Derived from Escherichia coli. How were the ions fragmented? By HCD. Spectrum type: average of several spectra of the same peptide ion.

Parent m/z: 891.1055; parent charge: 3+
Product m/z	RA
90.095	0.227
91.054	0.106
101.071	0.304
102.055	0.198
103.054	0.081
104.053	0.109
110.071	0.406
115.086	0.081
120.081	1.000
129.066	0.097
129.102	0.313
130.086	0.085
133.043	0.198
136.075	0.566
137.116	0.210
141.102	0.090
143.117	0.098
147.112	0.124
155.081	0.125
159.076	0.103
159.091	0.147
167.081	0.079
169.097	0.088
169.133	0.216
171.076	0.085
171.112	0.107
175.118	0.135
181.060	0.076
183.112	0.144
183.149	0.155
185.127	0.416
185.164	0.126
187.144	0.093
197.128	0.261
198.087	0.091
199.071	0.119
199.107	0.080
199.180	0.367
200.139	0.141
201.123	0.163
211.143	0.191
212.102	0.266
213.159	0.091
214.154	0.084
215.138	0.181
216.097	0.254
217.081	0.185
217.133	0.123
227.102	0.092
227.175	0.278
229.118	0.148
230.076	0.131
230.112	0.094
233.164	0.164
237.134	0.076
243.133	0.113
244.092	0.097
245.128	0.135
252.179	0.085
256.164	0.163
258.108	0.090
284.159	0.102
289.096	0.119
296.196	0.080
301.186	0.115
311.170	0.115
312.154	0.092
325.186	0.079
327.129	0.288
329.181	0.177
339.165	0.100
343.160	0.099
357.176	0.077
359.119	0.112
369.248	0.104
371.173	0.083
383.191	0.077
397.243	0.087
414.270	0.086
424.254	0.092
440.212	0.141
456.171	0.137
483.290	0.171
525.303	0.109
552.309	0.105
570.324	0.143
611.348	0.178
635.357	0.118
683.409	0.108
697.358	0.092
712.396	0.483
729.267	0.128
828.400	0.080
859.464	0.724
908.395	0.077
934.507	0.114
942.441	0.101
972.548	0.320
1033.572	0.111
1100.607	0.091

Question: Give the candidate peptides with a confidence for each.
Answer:
1) LTGGLQLPNDETGDC[+57.0215]QLFTQNLAR[+10.0083] (0.99)

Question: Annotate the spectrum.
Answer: Imm-Q at 101.071, Imm-E at 102.055, Imm-F at 120.081, Imm-C(cam) at 133.043, y1 at 185.127, a2 at 187.144, b2-H2O at 197.128, internal TGG-H2O at 198.087, b2 at 215.138, internal TGG at 216.097, y2 at 256.164, a4 at 301.186, b4-H2O at 311.170, internal LPN at 325.186, internal PND at 327.129, b4 at 329.181, internal NDE at 359.119, y3 at 369.248, b5-H2O at 424.254, internal LPND at 440.212, internal PNDE at 456.171, y4 at 483.290, b6-H2O at 552.309, b6 at 570.324, y5 at 611.348, b7 at 683.409, y6 at 712.396, y7 at 859.464, y8 at 972.548, y9 at 1100.607

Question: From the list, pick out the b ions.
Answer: b2, b4, b6 and b7.

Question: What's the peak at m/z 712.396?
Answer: m/z 712.396 is assigned as y6, that is, the last 6 residues (TQNLAR), charge 1+.